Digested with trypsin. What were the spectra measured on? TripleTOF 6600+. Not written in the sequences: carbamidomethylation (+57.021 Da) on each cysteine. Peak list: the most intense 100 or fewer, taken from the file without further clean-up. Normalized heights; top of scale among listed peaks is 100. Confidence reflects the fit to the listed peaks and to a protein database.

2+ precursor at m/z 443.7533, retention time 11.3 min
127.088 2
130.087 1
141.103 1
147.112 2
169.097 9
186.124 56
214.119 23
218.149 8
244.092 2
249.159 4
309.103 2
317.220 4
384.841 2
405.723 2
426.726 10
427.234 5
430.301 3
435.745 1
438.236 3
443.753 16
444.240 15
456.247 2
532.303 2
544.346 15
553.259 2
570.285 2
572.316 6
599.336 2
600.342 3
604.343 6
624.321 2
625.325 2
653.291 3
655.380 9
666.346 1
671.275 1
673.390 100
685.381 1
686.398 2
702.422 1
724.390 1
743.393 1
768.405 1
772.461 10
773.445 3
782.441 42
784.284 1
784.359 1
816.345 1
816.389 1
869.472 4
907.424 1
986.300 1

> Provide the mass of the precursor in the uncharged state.
The m/z less the proton mass (1.00728), all multiplied by 2, is 885.492 Da.

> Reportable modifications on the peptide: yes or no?
Nope.

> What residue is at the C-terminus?
K = lysine.

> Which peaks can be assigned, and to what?
  147.11 y1 +K
  218.15 y2 +A
  317.22 y3 +V
  430.30 y4 +L
  544.35 y5 +N
  673.39 y6 +E
  772.46 y7 +V
  214.12 b2 +NV
  570.29 b5 +ENL
  130.09 y1-17
  655.38 y6-18
  553.26 b5-17
  186.12 a2
  443.75 parent^2
  244.09 int(EN)
  456.25 int(VENL)

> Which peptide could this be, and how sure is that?
NVENLVAK (prob. 0.99)

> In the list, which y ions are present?
y1, y2, y3, y4, y5, y6 and y7.

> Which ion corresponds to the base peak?
m/z 673.390: y6, the last 6 residues (ENLVAK), charge 1+.

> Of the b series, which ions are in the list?
b2 and b5.